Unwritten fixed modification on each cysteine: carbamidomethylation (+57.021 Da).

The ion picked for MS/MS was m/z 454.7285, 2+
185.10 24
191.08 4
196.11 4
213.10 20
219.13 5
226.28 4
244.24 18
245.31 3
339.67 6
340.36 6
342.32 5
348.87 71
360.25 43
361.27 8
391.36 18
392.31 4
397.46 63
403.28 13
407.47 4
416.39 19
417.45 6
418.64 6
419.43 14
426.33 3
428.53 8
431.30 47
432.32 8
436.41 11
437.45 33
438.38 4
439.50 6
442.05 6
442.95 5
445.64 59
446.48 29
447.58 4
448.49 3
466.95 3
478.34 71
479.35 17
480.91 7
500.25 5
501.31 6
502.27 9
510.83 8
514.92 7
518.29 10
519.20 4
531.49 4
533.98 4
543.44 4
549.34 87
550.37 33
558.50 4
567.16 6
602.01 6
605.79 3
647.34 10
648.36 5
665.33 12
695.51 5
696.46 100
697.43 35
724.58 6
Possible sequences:
1. DPFASFPK | 99%
Modified residues: none; Molecular formula: C44H61N9O12; Monoisotopic mass: 907.4440 Da; Precursor mass error: -1.7 ppm; Matched intensity: 74%; Cleavages seen: 6 of 7; Observed mass: 907.442 Da; Order taken from the database: P7-K8
Annotation: 185.10: a2, 213.10: b2, 226.28: y2-H2O, 244.24: y2, 348.87: y6^2, 360.25: b3, 361.27: b3 M+1, 391.36: y3, 392.31: y3 M+1, 397.46: y7^2, 403.28: a4, 431.30: b4, 432.32: b4 M+1, 445.64: prec-H2O^2, 478.34: y4, 479.35: y4 M+1, 500.25: b5-H2O, 518.29: b5, 519.20: b5 M+1, 549.34: y5, 550.37: y5 M+1, 647.34: b6-H2O, 648.36: b6-H2O M+1, 665.33: b6, 696.46: y6, 697.43: y6 M+1

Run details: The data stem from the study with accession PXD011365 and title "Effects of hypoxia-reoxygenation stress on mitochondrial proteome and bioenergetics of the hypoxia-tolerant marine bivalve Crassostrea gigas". The biological material was derived from Magallana gigas. Conditions of this sample: material: gill mitochondria; extract: phosphoprotein-enriched mitochondrial proteins. Proteolysis: trypsin. Fragmented using CID. MS2 resolution: low (0.5 m/z tolerance).